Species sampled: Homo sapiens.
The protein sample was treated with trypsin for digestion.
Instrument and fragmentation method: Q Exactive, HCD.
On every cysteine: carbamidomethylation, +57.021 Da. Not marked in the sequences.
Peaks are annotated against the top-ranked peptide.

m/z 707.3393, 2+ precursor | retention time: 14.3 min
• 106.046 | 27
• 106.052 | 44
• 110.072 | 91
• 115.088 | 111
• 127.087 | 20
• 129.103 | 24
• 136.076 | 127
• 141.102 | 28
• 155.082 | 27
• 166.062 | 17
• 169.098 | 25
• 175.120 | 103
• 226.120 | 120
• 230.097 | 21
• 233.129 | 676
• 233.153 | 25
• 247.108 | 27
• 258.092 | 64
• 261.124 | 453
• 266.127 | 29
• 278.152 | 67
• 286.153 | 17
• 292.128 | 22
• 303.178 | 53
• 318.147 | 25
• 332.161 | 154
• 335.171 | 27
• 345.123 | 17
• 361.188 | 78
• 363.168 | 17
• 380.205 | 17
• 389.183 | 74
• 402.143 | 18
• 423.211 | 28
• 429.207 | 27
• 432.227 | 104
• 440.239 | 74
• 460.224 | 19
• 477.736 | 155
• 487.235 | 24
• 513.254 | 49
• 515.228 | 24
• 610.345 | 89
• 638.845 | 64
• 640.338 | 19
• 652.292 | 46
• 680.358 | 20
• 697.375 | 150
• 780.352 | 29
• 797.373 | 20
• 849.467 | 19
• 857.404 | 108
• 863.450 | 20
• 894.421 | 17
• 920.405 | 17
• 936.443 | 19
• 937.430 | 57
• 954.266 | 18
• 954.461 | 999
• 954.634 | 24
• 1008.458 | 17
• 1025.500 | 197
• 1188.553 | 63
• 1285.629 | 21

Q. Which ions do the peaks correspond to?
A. 175.12 -> y1 +R, 303.18 -> y2 +Q, 440.24 -> y3 +H, 610.35 -> y5 +GI, 697.38 -> y6 +S, 857.40 -> y7 +C, 429.21 -> y7++, 954.46 -> y8 +P, 477.74 -> y8++, 1025.50 -> y9 +A, 513.25 -> y9++, 1188.55 -> y10 +Y, 1285.63 -> y11 +P, 226.12 -> b3 +GAP, 389.18 -> b4 +Y, 460.22 -> b5 +A, 286.15 -> y2-NH3, 423.21 -> y3-NH3, 680.36 -> y6-NH3, 936.44 -> y8-H2O, 937.43 -> y8-NH3, 361.19 -> a4, 432.23 -> a5, 141.10 -> int. AP-CO, 169.10 -> int. AP, 230.10 -> int. PC-CO, 233.13 -> int. PY-CO, 258.09 -> int. PC, 261.12 -> int. PY, 266.13 -> int. HQ, 332.16 -> int. APY, 345.12 -> int. PCS, 402.14 -> int. PCSG, 515.23 -> int. PCSGI, 652.29 -> int. PCSGIH, 110.07 -> immonium H, 136.08 -> immonium Y

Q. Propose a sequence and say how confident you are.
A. GAPYAPCSGIHQR
P(correct): 99%

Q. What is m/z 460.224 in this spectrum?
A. The ion b5 gives the peak at m/z 460.224; it corresponds to the first 5 residues (GAPYA), charge 1+.

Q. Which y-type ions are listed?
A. y1, y2, y3, y5, y6, y7, y8, y9, y10 and y11.